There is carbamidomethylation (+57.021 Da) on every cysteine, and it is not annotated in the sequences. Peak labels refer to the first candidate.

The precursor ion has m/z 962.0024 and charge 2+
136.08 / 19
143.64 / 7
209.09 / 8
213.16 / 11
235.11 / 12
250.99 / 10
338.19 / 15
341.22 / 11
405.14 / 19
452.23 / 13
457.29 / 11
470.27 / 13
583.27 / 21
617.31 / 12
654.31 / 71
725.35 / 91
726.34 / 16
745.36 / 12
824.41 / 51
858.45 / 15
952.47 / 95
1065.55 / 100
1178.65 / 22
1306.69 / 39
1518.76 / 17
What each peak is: 1065.55 -> y9; 952.47 -> y8; 725.35 -> y6; 654.31 -> y5; 824.41 -> y7; 1306.69 -> y11; 1178.65 -> y10; 583.27 -> y4; 136.08 -> Imm-Y; 338.19 -> y2; 858.45 -> b7; 452.23 -> y3; 470.27 -> b4; 617.31 -> b5; 745.36 -> b6; 213.16 -> b2; 341.22 -> b3
Peptide call: VLQEM[+15.9949]QLLQVAAMNYR
Est. probability: 99%
Modified residues: oxidation on M5
Monoisotopic mass: 1921.9754 Da
Precursor error: +7.7 ppm

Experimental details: Sample from Homo sapiens. Digestion: trypsin. Frag. method: HCD.